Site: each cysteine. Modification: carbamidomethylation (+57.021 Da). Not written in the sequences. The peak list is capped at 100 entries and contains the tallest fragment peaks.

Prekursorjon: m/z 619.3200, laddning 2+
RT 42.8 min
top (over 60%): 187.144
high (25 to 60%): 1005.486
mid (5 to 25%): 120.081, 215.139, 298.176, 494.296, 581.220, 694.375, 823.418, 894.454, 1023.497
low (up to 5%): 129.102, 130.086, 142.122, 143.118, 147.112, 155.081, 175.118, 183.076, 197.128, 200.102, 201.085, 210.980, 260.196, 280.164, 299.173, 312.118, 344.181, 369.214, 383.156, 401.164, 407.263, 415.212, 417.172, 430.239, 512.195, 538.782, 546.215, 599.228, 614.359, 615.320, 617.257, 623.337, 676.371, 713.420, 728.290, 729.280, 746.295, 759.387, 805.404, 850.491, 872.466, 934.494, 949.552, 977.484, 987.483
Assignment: TLT[+27.9949]AEAESFLK (prob. 90%)
Modified residues: formylation on T3 | Formula: C55H88N12O20 | Precursor error: +1.3 ppm | Intensity explained: 76% | Cleavages seen: 9 of 10 | Protein match: ATP synthase subunit alpha, chloroplastic (atpA, P56757) | Measured neutral mass: 1236.625 Da
Fragment annotation: [(187.144, "a(2)"), (1005.486, "y(9)-H2O"), (215.139, "b(2)"), (694.375, "y(6)"), (1023.497, "y(9)"), (823.418, "y(7)"), (894.454, "y(8)"), (494.296, "y(4)"), (120.081, "Imm-F"), (623.337, "y(5)"), (260.196, "y(2)"), (344.181, "b(3)"), (407.263, "y(3)"), (147.112, "y(1)"), (129.102, "y(1)-H2O"), (183.076, "int. T[+27.9949]A-H2O"), (805.404, "y(7)-H2O"), (676.371, "y(6)-H2O"), (130.086, "y(1)-NH3"), (401.164, "int. T[+27.9949]AEA"), (197.128, "b(2)-H2O"), (201.085, "int. T[+27.9949]A")]

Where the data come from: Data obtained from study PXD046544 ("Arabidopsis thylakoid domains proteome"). Organism(s): Arabidopsis thaliana. Sample conditions: strain: Col-0; genotype: wild type; material: thylakoid stroma lamellae fraction. The digestion used trypsin. The instrument was Q Exactive, and the fragmentation method was HCD.